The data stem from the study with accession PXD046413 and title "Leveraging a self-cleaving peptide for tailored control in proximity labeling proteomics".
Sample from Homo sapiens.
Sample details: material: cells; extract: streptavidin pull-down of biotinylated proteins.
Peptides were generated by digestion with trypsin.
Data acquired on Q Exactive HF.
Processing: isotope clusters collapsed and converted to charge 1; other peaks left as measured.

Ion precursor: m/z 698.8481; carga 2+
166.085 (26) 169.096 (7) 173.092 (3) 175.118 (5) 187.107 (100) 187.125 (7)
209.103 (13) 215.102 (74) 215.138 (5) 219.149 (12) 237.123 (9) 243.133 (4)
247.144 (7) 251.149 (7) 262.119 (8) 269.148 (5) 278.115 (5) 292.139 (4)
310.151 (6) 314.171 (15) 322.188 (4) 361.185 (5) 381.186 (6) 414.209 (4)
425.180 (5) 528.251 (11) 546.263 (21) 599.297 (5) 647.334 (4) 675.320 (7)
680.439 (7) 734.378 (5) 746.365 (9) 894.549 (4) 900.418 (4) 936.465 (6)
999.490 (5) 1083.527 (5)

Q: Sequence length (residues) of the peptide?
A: It contains 12 residues.

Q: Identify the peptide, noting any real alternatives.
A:
- DVVFNYLHATAF | 0.99

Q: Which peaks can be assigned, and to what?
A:
ion	m/z
a2+	187.11
b2+	215.10
y1+	166.09
y5+	546.26
b3+	314.17
int(HA)	209.10
int(VF-CO)	219.15
y5-H2O+	528.25
y2+	237.12
int(FN)	262.12
int(LH)	251.15
int(VF)	247.14
int(HATA)	381.19
y8+	936.47
int(HAT)	310.15
int(FNY)	425.18
int(VFN)	361.19
int(NY)	278.12
y9+	1083.53
int(LHA)	322.19
int(HAT-H2O)	292.14
int(AT)	173.09

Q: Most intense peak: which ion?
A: m/z 187.107 = a2+; the first 2 residues (DV), charge 1+, minus CO.

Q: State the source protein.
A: Cytochrome b-c1 complex subunit 1, mitochondrial (UQCRC1, P31930), residues 181 to 192.

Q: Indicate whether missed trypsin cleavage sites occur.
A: None were missed.